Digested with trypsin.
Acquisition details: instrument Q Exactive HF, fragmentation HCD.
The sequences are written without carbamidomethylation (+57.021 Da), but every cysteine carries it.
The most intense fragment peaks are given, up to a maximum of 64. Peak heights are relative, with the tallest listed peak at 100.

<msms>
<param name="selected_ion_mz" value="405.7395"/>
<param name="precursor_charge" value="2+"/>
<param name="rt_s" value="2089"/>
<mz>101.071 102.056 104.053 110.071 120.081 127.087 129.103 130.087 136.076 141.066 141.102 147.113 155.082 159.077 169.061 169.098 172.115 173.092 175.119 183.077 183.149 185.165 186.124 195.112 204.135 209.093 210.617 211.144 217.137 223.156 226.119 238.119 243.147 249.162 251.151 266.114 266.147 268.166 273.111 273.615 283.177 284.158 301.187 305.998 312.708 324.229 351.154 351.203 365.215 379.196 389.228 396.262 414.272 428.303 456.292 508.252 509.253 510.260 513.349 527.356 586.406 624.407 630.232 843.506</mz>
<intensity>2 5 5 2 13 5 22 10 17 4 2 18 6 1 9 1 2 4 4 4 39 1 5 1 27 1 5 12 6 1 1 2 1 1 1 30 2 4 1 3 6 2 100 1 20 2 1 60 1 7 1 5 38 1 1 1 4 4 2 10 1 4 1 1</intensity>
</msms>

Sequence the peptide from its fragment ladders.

A neutral mass of 809.464 Da follows from the precursor at m/z 405.7395 with charge 2+.

y series, C-terminal end first, starting from the mass of water plus a proton (19.018):
y1 147.113: +128.095 = K
y2 204.135: +57.022 = G
y3 301.187: +97.052 = P
y4 414.272: +113.085 = L/I
y5 527.356: +113.084 = L/I
y6 624.407: +97.051 = P
From the final y ion to the whole peptide (MH+): 186.06 = possibly W, or A + D, or E + G

These steps get as far as <gap 186.06>PLLPGK, leaving the gaps open. Any L could be I.

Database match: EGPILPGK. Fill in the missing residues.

- EG: calculated 186.064, observed 186.06
Peptide mass: 809.465 Da (calculated).

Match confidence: 0.99
Peak labels: 102.056 (a1), 127.087 (internal GP-CO), 129.103 (y1-H2O), 130.087 (y1-NH3), 147.113 (y1), 155.082 (internal GP), 159.077 (a2), 169.061 (b2-H2O), 183.149 (internal PI-CO), 186.124 (y2-H2O), 204.135 (y2), 211.144 (internal PI), 266.114 (b3-H2O), 268.166 (internal GPI), 283.177 (y3-H2O), 284.158 (y3-NH3), 301.187 (y3), 312.708 (y6++), 324.229 (internal PIL), 379.196 (b4-H2O), 396.262 (y4-H2O), 414.272 (y4), 527.356 (y5), 624.407 (y6)